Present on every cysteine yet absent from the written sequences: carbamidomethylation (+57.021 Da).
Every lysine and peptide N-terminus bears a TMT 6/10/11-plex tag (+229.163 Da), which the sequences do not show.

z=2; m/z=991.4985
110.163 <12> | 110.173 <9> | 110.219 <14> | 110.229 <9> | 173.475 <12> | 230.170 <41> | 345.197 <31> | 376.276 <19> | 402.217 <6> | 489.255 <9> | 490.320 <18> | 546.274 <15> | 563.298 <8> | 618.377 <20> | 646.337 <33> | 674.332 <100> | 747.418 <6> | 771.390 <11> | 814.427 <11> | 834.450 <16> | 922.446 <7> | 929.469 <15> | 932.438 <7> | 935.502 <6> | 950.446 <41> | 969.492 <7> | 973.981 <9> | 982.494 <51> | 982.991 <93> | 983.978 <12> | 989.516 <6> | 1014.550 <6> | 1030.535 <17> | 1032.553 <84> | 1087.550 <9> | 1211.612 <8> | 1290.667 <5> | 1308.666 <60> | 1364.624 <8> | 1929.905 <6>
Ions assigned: -
Possible identities: unidentified

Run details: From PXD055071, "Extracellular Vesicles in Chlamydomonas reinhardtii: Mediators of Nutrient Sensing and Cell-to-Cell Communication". This one is from Chlamydomonas reinhardtii. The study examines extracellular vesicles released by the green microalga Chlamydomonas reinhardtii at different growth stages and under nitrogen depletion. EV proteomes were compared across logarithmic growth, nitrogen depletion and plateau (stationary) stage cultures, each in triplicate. Recorded for this sample: material: extracellular vesicles from culture medium. Enzyme: trypsin. Fragmentation: HCD; instrument: Orbitrap Fusion.